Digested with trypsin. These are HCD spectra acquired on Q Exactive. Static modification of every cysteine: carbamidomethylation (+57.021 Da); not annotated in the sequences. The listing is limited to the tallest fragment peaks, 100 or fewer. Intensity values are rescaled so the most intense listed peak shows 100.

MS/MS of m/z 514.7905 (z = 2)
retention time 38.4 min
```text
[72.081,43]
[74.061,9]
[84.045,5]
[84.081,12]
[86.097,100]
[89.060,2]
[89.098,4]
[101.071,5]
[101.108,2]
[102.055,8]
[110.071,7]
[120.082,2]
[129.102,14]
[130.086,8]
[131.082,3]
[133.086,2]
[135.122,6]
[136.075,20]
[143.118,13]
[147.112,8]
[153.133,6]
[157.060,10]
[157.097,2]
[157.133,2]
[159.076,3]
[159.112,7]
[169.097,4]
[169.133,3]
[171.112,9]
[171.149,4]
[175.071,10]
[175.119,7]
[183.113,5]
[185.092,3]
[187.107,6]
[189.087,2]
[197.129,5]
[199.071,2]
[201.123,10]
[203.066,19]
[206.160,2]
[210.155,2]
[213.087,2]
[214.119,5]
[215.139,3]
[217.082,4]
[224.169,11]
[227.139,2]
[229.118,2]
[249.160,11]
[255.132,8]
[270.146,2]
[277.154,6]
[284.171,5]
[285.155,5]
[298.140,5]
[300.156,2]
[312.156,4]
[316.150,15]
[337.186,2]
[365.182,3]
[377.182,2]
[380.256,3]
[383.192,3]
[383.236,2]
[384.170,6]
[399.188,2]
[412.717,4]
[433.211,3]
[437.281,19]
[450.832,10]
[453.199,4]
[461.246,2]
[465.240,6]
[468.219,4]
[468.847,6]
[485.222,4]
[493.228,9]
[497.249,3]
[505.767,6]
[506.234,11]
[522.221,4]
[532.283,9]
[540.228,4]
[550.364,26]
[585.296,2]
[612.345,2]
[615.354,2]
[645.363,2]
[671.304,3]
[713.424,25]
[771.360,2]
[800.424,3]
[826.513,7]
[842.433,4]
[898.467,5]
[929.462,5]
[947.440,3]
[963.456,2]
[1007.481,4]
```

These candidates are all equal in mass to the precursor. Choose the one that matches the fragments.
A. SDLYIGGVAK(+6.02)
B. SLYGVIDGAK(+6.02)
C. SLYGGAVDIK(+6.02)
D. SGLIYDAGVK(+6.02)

A, i.e. SDLYIGGVAK(+6.02).

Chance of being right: 0.99
Fragment matches: 72.081 = immonium V | 86.097 = immonium L/I | 129.102 = internal GV-CO | 135.122 = y1-H2O | 136.075 = immonium Y | 143.118 = internal IG-CO | 153.133 = y1 | 157.097 = internal GV | 171.112 = internal IG | 175.071 = a2 | 201.123 = internal DL-CO | 203.066 = b2 | 206.160 = y2-H2O | 214.119 = internal GGV | 224.169 = y2 | 229.118 = internal DL | 249.160 = internal LY-CO | 277.154 = internal LY | 285.155 = internal GGVA | 298.140 = b3-H2O | 316.150 = b3 | 380.256 = y4 | 437.281 = y5 | 550.364 = y6 | 713.424 = y7 | 826.513 = y8